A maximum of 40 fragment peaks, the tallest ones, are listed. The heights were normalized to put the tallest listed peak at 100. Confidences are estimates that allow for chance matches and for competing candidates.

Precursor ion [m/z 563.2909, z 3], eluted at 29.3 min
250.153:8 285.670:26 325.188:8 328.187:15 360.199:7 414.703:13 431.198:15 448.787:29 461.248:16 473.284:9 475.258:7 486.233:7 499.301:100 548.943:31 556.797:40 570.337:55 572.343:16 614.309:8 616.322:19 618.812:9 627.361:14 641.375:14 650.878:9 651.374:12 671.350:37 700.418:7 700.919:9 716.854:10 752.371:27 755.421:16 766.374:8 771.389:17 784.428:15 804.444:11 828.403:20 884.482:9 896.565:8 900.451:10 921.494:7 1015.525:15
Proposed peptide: ALAD[Dehydrated]VWEHLGDPVQR, 0.85
Chemical formula: C76H114N22O22
Theoretical neutral mass: 1686.8478 Da
Intensity explained: 33%
Source protein: Tetratricopeptide repeat protein (MXAN_3218, Q1D7F6)
Residues: 159-173
Order not shown by the fragments: A1-L2, D4-V5, W6-E7, G10-D11, P12-R15
Assigned peaks: 250.153: y4++; 325.188: PVQ internal; 461.248: y8++; 499.301: y4+; 618.812: y10++; 671.350: y6+; 716.854: y12++; 752.371: y13++; 784.428: y7+; 921.494: y8+

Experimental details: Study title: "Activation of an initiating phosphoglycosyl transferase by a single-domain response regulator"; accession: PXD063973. Sampled organism(s): Myxococcus xanthus DK 1622. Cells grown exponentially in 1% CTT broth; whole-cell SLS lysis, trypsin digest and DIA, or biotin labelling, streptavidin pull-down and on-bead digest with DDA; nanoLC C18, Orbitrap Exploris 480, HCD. Experimental condition: strain: DK1622 background; material: cells. The protease here was trypsin. Setup: Orbitrap Exploris 480, HCD.